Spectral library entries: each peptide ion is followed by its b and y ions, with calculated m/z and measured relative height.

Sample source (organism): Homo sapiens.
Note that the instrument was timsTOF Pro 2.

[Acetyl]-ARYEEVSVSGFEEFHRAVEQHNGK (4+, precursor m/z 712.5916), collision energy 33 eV
[
395.690, 451 = b6++
433.219, 370 = b3
439.206, 780 = b7++
488.740, 524 = b8++
519.776, 390 = y9++
532.256, 870 = b9++
560.767, 451 = b10++
562.262, 276 = b4
583.295, 289 = y5
588.305, 480 = y10++
661.839, 285 = y11++
691.305, 878 = b5
712.337, 1000 = y6
726.361, 463 = y12++
763.344, 301 = b13++
790.373, 1000 = b6
790.882, 451 = y13++
811.406, 301 = y7
864.416, 841 = y14++
877.405, 813 = b7
882.443, 480 = y8
892.927, 931 = y15++
936.443, 715 = y16++
976.473, 582 = b8
985.977, 431 = y17++
1029.493, 533 = y18++
1038.544, 159 = y9
1063.505, 301 = b9
1079.027, 390 = y19++
1120.527, 114 = b10
1143.549, 309 = y20++
1267.595, 102 = b11
1322.671, 293 = y11
1525.681, 207 = b13
]

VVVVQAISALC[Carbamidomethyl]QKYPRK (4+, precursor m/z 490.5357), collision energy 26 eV
[
397.281, 309 = b4
490.261, 1000 = y7++
525.340, 487 = b5
563.330, 151 = y4
625.837, 388 = y10++
682.379, 770 = y11++
691.425, 869 = y5
819.484, 388 = y6
979.514, 730 = y7
1092.598, 388 = y8
]

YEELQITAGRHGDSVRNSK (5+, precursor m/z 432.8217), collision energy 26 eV
[
293.113, 704 = b2
403.212, 473 = y7++
422.156, 828 = b3
500.252, 349 = y9++
504.289, 1000 = y4
535.240, 290 = b4
603.357, 495 = y5
606.813, 747 = y11++
642.332, 430 = y12++
663.298, 564 = b5
690.389, 183 = y6
692.856, 720 = y13++
805.416, 328 = y7
813.427, 602 = y15++
862.438, 667 = y8
999.497, 425 = y9
]

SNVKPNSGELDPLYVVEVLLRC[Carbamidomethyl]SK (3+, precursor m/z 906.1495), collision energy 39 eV
[
202.082, 983 = b2
301.151, 647 = b3
332.184, 1000 = y5++
429.246, 623 = b4
438.260, 951 = y7++
550.277, 828 = y4
663.361, 729 = y5
727.373, 861 = b7
788.450, 705 = y13++
807.412, 672 = b15++
875.513, 426 = y7
921.468, 942 = b17++
971.002, 976 = b18++
995.538, 582 = y17++
1004.556, 361 = y8
1103.624, 410 = y9
1141.548, 443 = b11
1144.601, 861 = y20++
1202.693, 172 = y10
]

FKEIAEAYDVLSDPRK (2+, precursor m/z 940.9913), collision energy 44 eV
[
276.171, 667 = b2
400.267, 1000 = y3
405.213, 415 = b3
515.294, 365 = y4
589.334, 453 = b5
602.326, 812 = y5
715.410, 648 = y6
718.377, 478 = b6
789.414, 390 = b7
814.478, 516 = y7
929.505, 76 = y8
952.477, 409 = b8
1067.504, 314 = b9
1092.568, 226 = y9
1163.605, 465 = y10
1279.657, 503 = b11
1292.648, 314 = y11
1363.685, 459 = y12
1481.716, 258 = b13
1605.812, 138 = y14
]

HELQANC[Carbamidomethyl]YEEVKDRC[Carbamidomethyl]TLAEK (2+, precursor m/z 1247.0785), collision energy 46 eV
[
508.251, 929 = b4
579.289, 80 = b5
877.456, 1000 = y7
992.483, 602 = y8
1616.701, 522 = b13
]

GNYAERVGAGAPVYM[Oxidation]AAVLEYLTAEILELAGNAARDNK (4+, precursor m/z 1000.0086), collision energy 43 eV
[
515.275, 845 = y10++
532.284, 982 = y4
845.422, 345 = y8
1046.501, 391 = b11
1102.582, 964 = y20++
1158.586, 291 = y11
1223.153, 1000 = y23++
1242.615, 873 = b24++
1242.623, 227 = b13
1363.678, 563 = b26++
]

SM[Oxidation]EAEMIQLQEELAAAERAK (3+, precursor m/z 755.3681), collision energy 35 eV
[
364.117, 663 = b3
435.154, 480 = b4
503.294, 469 = y4
544.291, 463 = y10++
564.197, 469 = b5
574.331, 286 = y5
608.320, 400 = y11++
645.368, 440 = y6
664.862, 783 = y12++
695.237, 457 = b6
716.405, 743 = y7
728.891, 400 = y13++
785.433, 817 = y14++
829.489, 737 = y8
850.954, 1000 = y15++
915.475, 520 = y16++
950.993, 743 = y17++
1015.515, 526 = y18++
1049.464, 463 = b9
1177.523, 411 = b10
1215.633, 771 = y11
1328.717, 360 = y12
1456.775, 166 = y13
]

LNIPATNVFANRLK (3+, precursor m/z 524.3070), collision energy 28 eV
[
228.134, 110 = b2
260.197, 44 = y2
301.193, 68 = y5++
341.218, 128 = b3
374.727, 72 = y6++
416.298, 38 = y3
424.261, 92 = y7++
481.283, 103 = y8++
509.308, 43 = b5
530.341, 49 = y4
531.806, 33 = y9++
567.325, 95 = y10++
601.378, 71 = y5
610.356, 23 = b6
615.851, 1000 = y11++
672.393, 80 = y12++
724.399, 78 = b7
729.415, 101 = y13++
748.446, 305 = y6
847.515, 119 = y7
961.558, 88 = y8
970.536, 7 = b9
1062.605, 58 = y9
1133.643, 68 = y10
1230.695, 40 = y11
]